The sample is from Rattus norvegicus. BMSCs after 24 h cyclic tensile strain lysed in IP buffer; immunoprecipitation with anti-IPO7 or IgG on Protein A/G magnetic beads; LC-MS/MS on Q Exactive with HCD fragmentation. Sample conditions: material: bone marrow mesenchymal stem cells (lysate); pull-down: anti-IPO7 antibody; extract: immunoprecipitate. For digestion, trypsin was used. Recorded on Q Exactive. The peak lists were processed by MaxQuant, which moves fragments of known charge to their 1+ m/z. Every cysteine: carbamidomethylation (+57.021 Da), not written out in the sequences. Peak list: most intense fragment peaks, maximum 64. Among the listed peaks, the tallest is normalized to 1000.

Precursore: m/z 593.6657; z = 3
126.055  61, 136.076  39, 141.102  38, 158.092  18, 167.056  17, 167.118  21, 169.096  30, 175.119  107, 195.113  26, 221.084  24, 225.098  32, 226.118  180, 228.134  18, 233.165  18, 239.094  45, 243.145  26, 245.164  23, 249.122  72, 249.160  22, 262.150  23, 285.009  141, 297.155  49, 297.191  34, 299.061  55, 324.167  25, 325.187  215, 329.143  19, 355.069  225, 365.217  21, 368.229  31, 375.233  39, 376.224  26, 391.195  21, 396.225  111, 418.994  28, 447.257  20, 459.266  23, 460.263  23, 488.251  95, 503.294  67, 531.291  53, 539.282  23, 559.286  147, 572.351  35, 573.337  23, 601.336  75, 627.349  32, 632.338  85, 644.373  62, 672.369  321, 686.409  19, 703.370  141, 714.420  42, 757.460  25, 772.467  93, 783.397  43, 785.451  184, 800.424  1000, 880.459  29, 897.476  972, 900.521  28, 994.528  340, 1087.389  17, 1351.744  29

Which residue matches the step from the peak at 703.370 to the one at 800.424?
Between the peaks lies a gap of 97.054, matching proline (P), for which the residue mass is 97.053.

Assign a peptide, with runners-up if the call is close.
1. APQVYILPPPAEQLSR	near certain

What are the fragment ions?
136.076  imm Y
141.102  a2
158.092  y1-NH3
167.118  int. PP-CO
169.096  b2
175.119  y1
195.113  int. PP
226.118  int. PQ
228.134  int. QV
243.145  y4-H2O(2+)
262.150  y2
297.155  b3
325.187  int. PQV
329.143  int. AEQ
368.229  a4
375.233  y3
376.224  int. VYI
391.195  int. QVY
396.225  b4
488.251  int. PQVY
503.294  y4
531.291  a5
539.282  int. PAEQL
559.286  b5
601.336  int. PQVYI
632.338  y5
644.373  a6
672.369  b6
703.370  y6
714.420  int. PQVYIL
757.460  a7
783.397  y7-NH3
785.451  b7
800.424  y7
897.476  y8
994.528  y9

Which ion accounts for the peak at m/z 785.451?
That peak, m/z 785.451, is b7: the first 7 residues (APQVYIL), charge 1+.

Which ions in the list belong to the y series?
y1, y2, y3, y4, y5, y6, y7, y8 and y9.

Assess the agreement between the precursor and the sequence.
+1.5 ppm, based on a calculated m/z of 593.6648.